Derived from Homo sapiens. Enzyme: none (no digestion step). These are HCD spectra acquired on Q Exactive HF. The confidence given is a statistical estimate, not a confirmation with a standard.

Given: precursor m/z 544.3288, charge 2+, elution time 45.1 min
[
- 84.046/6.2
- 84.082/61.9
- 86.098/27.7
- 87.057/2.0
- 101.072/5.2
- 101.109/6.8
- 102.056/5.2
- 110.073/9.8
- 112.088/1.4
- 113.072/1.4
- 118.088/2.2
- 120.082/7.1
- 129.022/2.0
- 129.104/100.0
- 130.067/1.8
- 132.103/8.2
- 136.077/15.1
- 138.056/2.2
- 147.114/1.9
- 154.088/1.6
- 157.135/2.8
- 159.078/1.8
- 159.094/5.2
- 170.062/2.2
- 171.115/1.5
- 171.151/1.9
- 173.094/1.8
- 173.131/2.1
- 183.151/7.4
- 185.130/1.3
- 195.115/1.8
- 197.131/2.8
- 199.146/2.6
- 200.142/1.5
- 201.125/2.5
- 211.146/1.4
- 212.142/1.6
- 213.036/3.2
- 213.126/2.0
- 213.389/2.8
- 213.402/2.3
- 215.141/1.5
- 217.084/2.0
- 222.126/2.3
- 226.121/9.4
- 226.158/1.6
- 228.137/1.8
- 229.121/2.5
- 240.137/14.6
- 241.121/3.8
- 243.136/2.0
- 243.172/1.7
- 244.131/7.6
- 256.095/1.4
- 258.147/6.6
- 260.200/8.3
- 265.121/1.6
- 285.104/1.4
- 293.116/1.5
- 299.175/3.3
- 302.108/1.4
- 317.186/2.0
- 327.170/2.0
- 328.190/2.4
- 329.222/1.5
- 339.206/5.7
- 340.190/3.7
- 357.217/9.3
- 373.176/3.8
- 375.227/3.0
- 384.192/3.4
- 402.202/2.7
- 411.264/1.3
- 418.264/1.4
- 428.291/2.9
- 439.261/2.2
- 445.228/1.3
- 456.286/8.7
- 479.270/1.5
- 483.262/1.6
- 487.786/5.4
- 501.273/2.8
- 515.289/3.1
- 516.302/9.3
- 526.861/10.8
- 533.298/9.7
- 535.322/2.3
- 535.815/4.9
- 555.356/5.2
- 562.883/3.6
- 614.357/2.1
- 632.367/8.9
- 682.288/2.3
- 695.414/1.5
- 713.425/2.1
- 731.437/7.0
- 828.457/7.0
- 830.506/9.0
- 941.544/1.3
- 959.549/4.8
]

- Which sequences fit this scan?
  KEVVVGTDKL (prob. 99%)

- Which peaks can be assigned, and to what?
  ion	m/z
Imm-E-H2O	84.046
Imm-K-NH3	84.082
Imm-L/I	86.098
a1	101.109
Imm-E	102.056
y1	132.103
b2-H2O	240.137
b2-NH3	241.121
y2-NH3	243.172
b2	258.147
y2	260.200
int. EVV	328.190
a3	329.222
b3-H2O	339.206
b3-NH3	340.190
b3	357.217
int. VGTD	373.176
y3	375.227
int. GTDK	402.202
a4	428.291
b4-NH3	439.261
b4	456.286
y5-H2O	515.289
y5	533.298
p-H2O++	535.322
p-NH3++	535.815
b5	555.356
y6-H2O	614.357
y6	632.367
b7-H2O	695.414
b7	713.425
y7	731.437
b8	828.457
y8	830.506
y9-H2O	941.544
y9	959.549

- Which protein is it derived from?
  Gamma-sarcoglycan (SGCG, Q13326), residues 156 to 165.

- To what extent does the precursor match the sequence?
  The computed m/z is 544.3215; the error is therefore +13.4 ppm.

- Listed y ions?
  y1, y2, y3, y5, y6, y7, y8 and y9.